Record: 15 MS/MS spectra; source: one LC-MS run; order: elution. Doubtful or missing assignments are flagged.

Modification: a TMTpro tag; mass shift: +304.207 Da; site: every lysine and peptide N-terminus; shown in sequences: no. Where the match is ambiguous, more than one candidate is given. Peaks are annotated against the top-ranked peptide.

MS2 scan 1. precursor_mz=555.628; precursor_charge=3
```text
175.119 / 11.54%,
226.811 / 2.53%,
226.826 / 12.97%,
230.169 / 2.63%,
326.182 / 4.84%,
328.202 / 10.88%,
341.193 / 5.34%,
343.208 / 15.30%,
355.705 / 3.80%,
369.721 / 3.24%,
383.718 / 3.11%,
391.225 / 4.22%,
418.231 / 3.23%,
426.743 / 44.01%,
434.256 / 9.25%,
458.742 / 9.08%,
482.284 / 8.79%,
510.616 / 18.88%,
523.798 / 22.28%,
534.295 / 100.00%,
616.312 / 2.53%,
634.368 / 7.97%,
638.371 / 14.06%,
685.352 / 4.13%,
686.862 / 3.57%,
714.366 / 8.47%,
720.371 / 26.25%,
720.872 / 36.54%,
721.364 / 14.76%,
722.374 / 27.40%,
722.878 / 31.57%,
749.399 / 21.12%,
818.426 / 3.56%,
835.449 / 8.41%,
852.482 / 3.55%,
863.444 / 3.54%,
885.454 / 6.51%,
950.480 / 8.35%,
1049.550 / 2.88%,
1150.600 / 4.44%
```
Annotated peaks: y(1) at 175.119, y(3) at 343.208, y(6)++ at 328.202, y(8)++ at 458.742, y(11)++ at 616.312, b(1) at 434.256, b(3) at 634.368, b(4) at 749.399, b(5) at 863.444, y(3)-NH3 at 326.182, y(4)-NH3 at 482.284, y(6)-NH3 at 638.371, y(8)-CH4SO at 852.482, y(8)-CH4SO++ at 426.743, a(5) at 835.449, precursor-CH4SO+++ at 534.295
First choice: ETVDNM[Oxidation]GVRPAR
Reliability: 99%
Modifications: oxidation on M6
Monoisotopic mass: 1663.8636 Da
Species: Bdellovibrio bacteriovorus
Observed mass: 1663.862 Da
Order taken from the database: T2-V3, G7-R9, P10-A11

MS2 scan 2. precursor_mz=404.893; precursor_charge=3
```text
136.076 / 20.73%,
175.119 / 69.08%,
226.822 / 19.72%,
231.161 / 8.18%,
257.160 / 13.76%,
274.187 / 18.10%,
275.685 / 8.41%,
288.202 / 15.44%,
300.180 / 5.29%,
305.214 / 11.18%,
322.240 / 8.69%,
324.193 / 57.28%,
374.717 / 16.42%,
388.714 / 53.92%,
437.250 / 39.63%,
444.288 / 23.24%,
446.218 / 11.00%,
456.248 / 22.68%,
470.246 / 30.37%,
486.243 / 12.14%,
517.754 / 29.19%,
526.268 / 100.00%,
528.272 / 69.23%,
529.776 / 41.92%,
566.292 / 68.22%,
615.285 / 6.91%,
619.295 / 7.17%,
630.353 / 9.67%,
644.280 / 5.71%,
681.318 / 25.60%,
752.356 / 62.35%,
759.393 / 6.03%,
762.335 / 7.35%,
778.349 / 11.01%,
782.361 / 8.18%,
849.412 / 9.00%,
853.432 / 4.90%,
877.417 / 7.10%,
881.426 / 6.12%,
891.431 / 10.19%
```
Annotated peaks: y(1) at 175.119, y(2) at 274.187, y(4) at 566.292, y(6) at 752.356, b(1)++ at 231.161, b(3)++ at 324.193, b(5)++ at 470.246, y(2)-NH3 at 257.160, b(3)-NH3 at 630.353, immonium Y at 136.076, intact tag at 305.214
First choice: RGEYEVR
Reliability: 40%
Alternatives: GREYEVR, 20%; GREEYVR, 10%
These differ by one swap of neighbours.
Observed mass: 1211.657 Da

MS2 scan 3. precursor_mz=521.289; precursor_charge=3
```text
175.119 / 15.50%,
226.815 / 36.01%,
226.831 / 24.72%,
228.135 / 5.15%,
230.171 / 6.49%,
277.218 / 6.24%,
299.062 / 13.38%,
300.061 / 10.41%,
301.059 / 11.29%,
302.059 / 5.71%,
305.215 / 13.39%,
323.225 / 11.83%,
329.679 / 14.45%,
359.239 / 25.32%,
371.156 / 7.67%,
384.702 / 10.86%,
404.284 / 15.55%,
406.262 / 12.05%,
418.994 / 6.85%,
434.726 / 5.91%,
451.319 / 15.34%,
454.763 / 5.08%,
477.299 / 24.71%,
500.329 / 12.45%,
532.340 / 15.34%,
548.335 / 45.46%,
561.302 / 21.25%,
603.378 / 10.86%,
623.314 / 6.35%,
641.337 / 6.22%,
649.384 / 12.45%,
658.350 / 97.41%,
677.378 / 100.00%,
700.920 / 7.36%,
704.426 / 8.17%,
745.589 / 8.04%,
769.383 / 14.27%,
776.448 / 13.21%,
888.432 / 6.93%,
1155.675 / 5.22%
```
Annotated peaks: y(1) at 175.119, y(3) at 359.239, y(5) at 561.302, y(6) at 658.350, y(6)++ at 329.679, b(1) at 406.262, b(2) at 477.299, b(3) at 548.335, b(4) at 677.378, b(5) at 776.448, y(7)-NH3 at 769.383, y(7)-H2O++ at 384.702, y(8)-NH3++ at 434.726, a(4) at 649.384, int. VQ at 228.135, int. PSDA at 371.156, intact tag at 305.215
First choice: TAAEVQPSDALR
Reliability: 99%
Modifications: only the fixed ones
Monoisotopic mass: 1560.8432 Da
Species: Bdellovibrio bacteriovorus
Observed mass: 1560.845 Da
Order taken from the database: S8-D9, A10-L11

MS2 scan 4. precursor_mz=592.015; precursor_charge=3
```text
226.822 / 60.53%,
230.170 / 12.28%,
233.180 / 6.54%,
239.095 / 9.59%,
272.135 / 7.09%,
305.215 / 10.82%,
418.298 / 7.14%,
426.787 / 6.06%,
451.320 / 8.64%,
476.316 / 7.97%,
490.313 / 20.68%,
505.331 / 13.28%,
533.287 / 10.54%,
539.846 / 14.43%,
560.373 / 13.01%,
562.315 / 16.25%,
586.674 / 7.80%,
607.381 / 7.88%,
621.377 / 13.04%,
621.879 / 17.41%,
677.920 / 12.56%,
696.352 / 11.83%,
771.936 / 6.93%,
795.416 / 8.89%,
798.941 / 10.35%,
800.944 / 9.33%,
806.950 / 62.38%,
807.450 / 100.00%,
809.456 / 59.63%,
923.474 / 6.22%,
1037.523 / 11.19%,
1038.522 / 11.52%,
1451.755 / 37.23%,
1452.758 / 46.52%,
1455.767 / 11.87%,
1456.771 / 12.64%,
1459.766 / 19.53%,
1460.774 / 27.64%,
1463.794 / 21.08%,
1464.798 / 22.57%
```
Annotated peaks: y(4) at 533.287, y(5) at 696.352, y(6) at 795.416, y(7) at 923.474, y(8) at 1037.523, b(3)++ at 490.313, b(4)++ at 539.846, b(5)++ at 621.377, b(6)++ at 677.920, y(2)-NH3 at 272.135, intact tag at 305.215, b(5)++ 13C at 621.879, y(8) 13C at 1038.522
First choice: KNQVYLMNR
Reliability: 90%
Modifications: only the fixed ones
Monoisotopic mass: 1773.0217 Da
Species: Bdellovibrio bacteriovorus
Observed mass: 1773.023 Da
Order taken from the database: M7-R9

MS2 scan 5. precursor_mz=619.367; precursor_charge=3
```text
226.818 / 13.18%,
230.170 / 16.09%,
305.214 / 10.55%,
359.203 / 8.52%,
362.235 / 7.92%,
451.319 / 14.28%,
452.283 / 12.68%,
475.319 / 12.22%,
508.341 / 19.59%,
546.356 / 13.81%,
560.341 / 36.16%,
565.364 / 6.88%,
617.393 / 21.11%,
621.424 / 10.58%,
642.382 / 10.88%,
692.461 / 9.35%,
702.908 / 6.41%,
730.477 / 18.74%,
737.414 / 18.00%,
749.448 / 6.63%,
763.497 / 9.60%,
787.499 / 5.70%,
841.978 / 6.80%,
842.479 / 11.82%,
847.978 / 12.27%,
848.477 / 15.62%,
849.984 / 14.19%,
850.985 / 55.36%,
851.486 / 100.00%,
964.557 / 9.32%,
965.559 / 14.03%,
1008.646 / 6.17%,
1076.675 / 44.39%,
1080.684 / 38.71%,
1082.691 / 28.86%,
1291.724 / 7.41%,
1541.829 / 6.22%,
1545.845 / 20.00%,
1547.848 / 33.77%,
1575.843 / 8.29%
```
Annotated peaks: y(3) at 359.203, y(8)++ at 560.341, y(10) at 1291.724, y(11)++ at 702.908, b(1) at 452.283, b(2) at 565.364, b(4) at 737.414, b(7)++ at 642.382, b(9)++ at 749.448, intact tag at 305.214
First choice: FIGDGGKITPSR
Reliability: 90%
Modifications: only the fixed ones
Monoisotopic mass: 1855.0813 Da
Species: Bdellovibrio bacteriovorus
Observed mass: 1855.079 Da
Order taken from the database: G3-D4, G5-K7, I8-T9, P10-R12

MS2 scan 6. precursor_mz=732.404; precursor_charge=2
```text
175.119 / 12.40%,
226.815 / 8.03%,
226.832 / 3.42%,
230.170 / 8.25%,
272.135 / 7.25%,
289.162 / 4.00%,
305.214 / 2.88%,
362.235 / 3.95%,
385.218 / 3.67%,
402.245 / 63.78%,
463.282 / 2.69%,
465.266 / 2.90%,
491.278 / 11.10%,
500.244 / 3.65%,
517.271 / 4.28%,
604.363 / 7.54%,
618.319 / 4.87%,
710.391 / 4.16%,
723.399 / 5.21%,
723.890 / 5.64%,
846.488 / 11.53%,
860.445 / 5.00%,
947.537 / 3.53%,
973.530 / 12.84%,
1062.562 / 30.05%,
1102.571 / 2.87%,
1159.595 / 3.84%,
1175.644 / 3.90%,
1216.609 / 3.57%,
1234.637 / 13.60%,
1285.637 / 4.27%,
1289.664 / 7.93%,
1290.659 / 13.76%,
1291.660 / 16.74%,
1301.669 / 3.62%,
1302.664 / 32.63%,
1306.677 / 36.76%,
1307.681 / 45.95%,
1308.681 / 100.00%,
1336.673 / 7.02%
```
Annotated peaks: y(1) at 175.119, y(2) at 289.162, y(3) at 402.245, y(4) at 517.271, y(5) at 618.319, y(7) at 860.445, y(8) at 973.530, y(9) at 1102.571, b(1) at 362.235, b(2) at 491.278, b(3) at 604.363, b(5) at 846.488, b(6) at 947.537, b(7) at 1062.562, b(8) at 1175.644, y(2)-NH3 at 272.135, y(3)-NH3 at 385.218, y(4)-NH3 at 500.244, a(2) at 463.282, precursor-H2O++ at 723.399, precursor-NH3++ at 723.890, intact tag at 305.214
First choice: GELEITDINR
Reliability: 90%
Alternatives: GELEITDLNR, 5%
I/L variants: identical fragment masses.
Modifications: only the fixed ones
Monoisotopic mass: 1462.7952 Da
Observed mass: 1462.793 Da
Order taken from the database: E4-I5

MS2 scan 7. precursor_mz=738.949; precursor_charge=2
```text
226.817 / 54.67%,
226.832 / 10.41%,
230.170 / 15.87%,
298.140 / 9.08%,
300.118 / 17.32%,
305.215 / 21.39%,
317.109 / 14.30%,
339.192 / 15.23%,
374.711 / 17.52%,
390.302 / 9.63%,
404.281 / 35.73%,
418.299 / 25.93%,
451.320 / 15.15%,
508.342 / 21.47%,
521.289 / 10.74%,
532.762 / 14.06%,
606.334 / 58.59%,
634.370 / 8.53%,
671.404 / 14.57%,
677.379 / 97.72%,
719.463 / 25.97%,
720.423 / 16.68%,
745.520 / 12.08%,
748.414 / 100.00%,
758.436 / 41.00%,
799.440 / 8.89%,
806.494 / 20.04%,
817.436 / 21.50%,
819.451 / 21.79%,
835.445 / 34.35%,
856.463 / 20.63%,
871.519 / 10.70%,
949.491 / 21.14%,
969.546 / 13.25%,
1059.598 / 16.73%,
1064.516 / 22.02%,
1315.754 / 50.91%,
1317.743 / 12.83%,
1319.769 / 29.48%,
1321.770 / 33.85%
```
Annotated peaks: y(1) at 451.320, y(2) at 508.342, y(3) at 671.404, y(4) at 758.436, y(5) at 871.519, y(7) at 1059.598, b(1) at 418.299, b(4) at 719.463, b(5) at 806.494, a(1) at 390.302, intact tag at 305.215
First choice: LSTISYGK
Reliability: 99%
Modifications: only the fixed ones
Monoisotopic mass: 1475.8845 Da
Species: Bdellovibrio bacteriovorus
Observed mass: 1475.883 Da
Order taken from the database: S2-T3

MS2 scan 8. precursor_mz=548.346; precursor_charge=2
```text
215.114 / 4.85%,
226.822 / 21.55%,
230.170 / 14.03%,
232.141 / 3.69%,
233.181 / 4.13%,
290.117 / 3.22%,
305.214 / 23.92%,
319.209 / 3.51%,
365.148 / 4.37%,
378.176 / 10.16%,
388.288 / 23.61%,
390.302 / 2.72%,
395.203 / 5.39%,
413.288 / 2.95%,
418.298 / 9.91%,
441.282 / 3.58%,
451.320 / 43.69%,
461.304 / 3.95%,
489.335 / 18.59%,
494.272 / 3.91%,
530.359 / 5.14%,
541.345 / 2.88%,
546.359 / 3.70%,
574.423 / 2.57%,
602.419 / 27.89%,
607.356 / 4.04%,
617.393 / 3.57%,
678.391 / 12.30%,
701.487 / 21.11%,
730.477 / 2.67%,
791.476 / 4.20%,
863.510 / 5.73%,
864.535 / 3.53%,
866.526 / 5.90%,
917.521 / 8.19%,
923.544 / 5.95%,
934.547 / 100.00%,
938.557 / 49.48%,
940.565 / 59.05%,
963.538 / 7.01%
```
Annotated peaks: y(2) at 232.141, y(3) at 395.203, y(4) at 494.272, y(5) at 607.356, y(6) at 678.391, b(1) at 418.298, b(2) at 489.335, b(3) at 602.419, b(4) at 701.487, y(2)-NH3 at 215.114, y(3)-NH3 at 378.176, a(1) at 390.302, a(3) at 574.423, intact tag at 305.214
First choice: LAIVYGR
Reliability: 99%
Modifications: only the fixed ones
Monoisotopic mass: 1094.6773 Da
Species: Bdellovibrio bacteriovorus
Observed mass: 1094.677 Da
Order taken from the database: G6-R7

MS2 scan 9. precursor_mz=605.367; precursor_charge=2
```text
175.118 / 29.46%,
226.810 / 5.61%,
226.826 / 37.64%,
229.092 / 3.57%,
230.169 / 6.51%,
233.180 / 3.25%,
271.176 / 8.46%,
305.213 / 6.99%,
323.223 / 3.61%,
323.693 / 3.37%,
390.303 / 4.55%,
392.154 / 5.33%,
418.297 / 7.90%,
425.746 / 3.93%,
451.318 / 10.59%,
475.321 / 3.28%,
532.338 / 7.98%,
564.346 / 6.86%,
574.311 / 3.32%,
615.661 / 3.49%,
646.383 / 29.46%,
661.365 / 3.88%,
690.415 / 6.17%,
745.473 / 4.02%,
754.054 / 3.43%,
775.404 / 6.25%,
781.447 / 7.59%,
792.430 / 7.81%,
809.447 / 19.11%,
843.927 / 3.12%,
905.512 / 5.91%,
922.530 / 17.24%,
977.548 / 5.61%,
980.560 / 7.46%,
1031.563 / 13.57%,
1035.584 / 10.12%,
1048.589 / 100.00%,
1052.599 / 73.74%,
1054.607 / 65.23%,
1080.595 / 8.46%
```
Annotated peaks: y(1) at 175.118, y(4) at 564.346, y(6) at 792.430, b(1) at 418.297, b(2) at 532.338, b(3) at 646.383, b(4) at 809.447, b(5) at 922.530, y(2)-NH3 at 271.176, y(5)-NH3 at 661.365, y(6)-NH3 at 775.404, b(5)-NH3 at 905.512, a(1) at 390.303, a(4) at 781.447, int. NNY at 392.154, intact tag at 305.213
First choice: LNNYLLR
Reliability: 99%
Modifications: only the fixed ones
Monoisotopic mass: 1208.7202 Da
Species: Bdellovibrio bacteriovorus
Observed mass: 1208.719 Da
Order taken from the database: none

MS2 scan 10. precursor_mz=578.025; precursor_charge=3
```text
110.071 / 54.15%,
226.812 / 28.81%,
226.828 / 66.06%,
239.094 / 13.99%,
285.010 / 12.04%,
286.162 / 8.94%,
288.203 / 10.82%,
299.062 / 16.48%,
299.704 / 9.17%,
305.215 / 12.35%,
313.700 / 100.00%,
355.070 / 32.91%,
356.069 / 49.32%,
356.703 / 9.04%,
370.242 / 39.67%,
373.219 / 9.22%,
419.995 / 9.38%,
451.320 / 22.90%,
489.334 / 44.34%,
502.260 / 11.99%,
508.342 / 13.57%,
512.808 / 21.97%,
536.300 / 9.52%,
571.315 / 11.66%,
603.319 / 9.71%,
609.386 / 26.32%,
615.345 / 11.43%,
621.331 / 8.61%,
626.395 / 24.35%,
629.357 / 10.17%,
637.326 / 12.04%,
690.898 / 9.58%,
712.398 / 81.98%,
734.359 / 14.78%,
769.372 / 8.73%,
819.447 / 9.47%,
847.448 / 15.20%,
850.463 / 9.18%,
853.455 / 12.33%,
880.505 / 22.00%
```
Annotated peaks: y(1) at 451.320, y(2) at 508.342, y(3) at 609.386, y(6) at 880.505, b(2) at 489.334, b(3) at 626.395, b(3)++ at 313.700, b(4)++ at 370.242, b(7)++ at 512.808, immonium H at 110.071, intact tag at 305.215
First choice: ALHLIGDVTGK
Reliability: 99%
Modifications: only the fixed ones
Monoisotopic mass: 1731.0540 Da
Species: Bdellovibrio bacteriovorus
Observed mass: 1731.053 Da
Order taken from the database: A1-L2, G6-D7

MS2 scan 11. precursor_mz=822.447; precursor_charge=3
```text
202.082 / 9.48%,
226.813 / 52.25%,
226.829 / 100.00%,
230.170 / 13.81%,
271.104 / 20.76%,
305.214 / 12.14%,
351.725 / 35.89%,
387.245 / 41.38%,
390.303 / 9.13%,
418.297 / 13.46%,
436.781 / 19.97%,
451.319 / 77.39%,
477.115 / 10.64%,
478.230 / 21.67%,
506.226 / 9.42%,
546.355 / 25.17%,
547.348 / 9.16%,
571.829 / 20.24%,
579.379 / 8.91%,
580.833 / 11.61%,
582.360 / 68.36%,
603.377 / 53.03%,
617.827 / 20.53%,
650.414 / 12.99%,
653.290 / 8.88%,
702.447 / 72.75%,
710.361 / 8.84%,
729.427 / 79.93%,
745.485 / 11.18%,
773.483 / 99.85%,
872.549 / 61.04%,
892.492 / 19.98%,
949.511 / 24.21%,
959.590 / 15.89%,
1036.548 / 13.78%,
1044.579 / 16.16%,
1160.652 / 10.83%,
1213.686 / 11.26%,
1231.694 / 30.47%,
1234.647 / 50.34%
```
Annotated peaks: y(1) at 451.319, y(2) at 582.360, y(3) at 729.427, y(4) at 892.492, y(5) at 949.511, y(6) at 1036.548, y(8) at 1234.647, y(8)++ at 617.827, b(1) at 418.297, b(2) at 546.355, b(3) at 603.377, b(4) at 702.447, b(5) at 773.483, b(6) at 872.549, b(7) at 959.590, b(9) at 1160.652, b(10) at 1231.694, b(10)-H2O at 1213.686, a(1) at 390.303, a(5) at 745.485, int. SN at 202.082, int. PTSGY at 506.226, int. PTSGYF at 653.290, intact tag at 305.214
First choice: IQGVAVSNSAPTSGYFMK
Reliability: 99%
Modifications: only the fixed ones
Monoisotopic mass: 2464.3281 Da
Species: Bdellovibrio bacteriovorus
Observed mass: 2464.319 Da
Order taken from the database: N8-S9, P11-T12

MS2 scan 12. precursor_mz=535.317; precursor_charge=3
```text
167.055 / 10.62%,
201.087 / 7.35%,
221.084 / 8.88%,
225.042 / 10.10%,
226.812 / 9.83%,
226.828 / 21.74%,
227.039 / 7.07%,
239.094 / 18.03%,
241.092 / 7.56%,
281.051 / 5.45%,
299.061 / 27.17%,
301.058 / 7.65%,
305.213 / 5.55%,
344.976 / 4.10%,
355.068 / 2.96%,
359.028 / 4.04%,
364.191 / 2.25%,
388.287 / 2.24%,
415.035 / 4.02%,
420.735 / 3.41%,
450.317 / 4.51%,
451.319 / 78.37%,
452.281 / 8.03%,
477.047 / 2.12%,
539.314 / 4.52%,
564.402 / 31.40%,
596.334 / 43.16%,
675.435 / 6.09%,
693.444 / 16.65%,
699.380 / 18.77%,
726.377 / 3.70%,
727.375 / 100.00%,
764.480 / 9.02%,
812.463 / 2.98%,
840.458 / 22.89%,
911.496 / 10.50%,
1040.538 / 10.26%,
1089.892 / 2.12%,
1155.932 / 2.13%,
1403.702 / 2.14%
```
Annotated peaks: y(1) at 451.319, y(2) at 564.402, y(3) at 693.444, y(4) at 764.480, b(1) at 452.281, b(2) at 539.314, b(3) at 596.334, b(4) at 727.375, b(5) at 840.458, b(6) at 911.496, b(7) at 1040.538, y(3)-H2O at 675.435, a(4) at 699.380, a(5) at 812.463, int. AE at 201.087, intact tag at 305.213
First choice: FSGMLAEIK
Reliability: 99%
Modifications: only the fixed ones
Monoisotopic mass: 1602.9300 Da
Species: Bdellovibrio bacteriovorus
Observed mass: 1602.929 Da
Order taken from the database: none

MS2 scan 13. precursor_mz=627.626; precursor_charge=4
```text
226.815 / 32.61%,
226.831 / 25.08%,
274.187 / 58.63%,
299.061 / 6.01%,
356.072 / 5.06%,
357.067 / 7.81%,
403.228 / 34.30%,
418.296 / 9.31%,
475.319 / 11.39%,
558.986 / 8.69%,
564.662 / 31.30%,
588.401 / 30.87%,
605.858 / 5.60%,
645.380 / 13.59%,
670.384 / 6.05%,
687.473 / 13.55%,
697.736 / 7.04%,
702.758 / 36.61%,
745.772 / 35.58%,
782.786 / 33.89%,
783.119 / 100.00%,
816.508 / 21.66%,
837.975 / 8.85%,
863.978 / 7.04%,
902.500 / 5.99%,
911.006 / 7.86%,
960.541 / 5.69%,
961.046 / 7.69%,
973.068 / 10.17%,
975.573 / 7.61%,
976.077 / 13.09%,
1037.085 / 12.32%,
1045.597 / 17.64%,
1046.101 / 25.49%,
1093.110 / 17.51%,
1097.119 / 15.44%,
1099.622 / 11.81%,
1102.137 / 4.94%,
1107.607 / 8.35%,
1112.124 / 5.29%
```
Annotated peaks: y(2) at 274.187, y(3) at 403.228, y(7)++ at 605.858, y(8)++ at 670.384, y(11)+++ at 564.662, y(12)++ at 911.006, y(13)++ at 960.541, y(15)++ at 1045.597, b(1) at 418.296, b(2) at 475.319, b(3) at 588.401, b(4) at 687.473, b(5) at 816.508, y(11)-NH3++ at 837.975, y(12)-NH3++ at 902.500, y(15)-NH3++ at 1037.085, y(13)++ 13C at 961.046, y(15)++ 13C at 1046.101
First choice: LGLVEPVRELFKDEVR
Reliability: 99%
Modifications: only the fixed ones
Monoisotopic mass: 2506.4768 Da
Species: Bdellovibrio bacteriovorus
Observed mass: 2506.475 Da
Order taken from the database: P6-R8, L10-D13, V15-R16

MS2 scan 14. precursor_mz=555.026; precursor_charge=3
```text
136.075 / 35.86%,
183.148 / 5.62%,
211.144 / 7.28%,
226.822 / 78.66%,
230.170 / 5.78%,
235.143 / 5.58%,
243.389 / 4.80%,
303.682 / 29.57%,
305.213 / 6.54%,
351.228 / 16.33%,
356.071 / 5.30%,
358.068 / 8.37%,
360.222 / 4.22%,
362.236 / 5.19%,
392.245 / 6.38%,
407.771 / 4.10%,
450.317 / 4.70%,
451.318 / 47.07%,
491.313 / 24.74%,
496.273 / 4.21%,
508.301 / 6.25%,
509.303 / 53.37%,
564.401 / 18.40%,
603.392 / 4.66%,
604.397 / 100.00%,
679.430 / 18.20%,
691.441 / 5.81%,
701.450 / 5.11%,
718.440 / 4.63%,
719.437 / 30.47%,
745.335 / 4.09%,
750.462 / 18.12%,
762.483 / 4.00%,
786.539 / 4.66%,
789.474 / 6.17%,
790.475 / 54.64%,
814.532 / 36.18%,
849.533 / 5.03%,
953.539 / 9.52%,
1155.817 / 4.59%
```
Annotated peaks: y(1) at 451.318, y(2) at 564.401, y(3) at 679.430, y(4) at 750.462, y(5) at 849.533, b(1) at 392.245, b(2) at 491.313, b(3) at 604.397, b(4) at 701.450, b(5) at 814.532, a(5) at 786.539, int. PIVAD at 496.273, intact tag at 305.213
First choice: SVLPIVADIK
Reliability: 99%
Modifications: only the fixed ones
Monoisotopic mass: 1662.0577 Da
Species: Bdellovibrio bacteriovorus
Observed mass: 1662.056 Da
Order taken from the database: none

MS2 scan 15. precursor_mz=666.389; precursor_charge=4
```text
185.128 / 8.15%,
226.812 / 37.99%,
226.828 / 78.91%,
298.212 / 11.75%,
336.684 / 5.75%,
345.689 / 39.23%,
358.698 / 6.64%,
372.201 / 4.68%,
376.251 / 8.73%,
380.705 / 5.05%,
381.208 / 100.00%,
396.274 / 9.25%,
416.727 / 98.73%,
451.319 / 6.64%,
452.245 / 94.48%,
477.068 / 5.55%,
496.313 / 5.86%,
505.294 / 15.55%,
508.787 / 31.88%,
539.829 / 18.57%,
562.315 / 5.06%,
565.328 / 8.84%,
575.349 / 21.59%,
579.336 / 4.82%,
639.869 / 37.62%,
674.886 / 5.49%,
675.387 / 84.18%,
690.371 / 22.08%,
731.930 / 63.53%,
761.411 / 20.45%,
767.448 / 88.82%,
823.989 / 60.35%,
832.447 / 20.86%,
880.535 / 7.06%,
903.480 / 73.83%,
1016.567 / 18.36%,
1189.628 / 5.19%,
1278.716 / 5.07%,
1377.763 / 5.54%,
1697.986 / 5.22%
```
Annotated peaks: y(1) at 451.319, y(4)++ at 396.274, y(6)++ at 496.313, y(7)++ at 539.829, y(8)++ at 575.349, y(9)++ at 639.869, y(10)++ at 675.387, y(11)++ at 731.930, y(12)++ at 767.448, y(13)++ at 823.989, y(14)++ at 880.535, b(1) at 376.251, b(2) at 505.294, b(3) at 562.315, b(4) at 690.371, b(5) at 761.411, b(6) at 832.447, b(7) at 903.480, b(8) at 1016.567, int. AI at 185.128, int. AIL at 298.212
First choice: AEGQAAAILAIAEASAEALRK
Reliability: 99%
Modifications: only the fixed ones
Monoisotopic mass: 2661.5311 Da
Species: Bdellovibrio bacteriovorus
Observed mass: 2661.527 Da
Order taken from the database: A16-E17, A18-R20

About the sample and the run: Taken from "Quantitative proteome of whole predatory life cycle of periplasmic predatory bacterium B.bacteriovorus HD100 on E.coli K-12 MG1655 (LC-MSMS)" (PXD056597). The biological material was derived from Bdellovibrio bacteriovorus HD100. Sample conditions: strain: HD100 and K-12 MG1655; material: cell pellet; genotype: wild type; medium: Ca/HEPES buffer. For digestion, trypsin was used. The mass spectrometer used for acquisition was Orbitrap Fusion Lumos.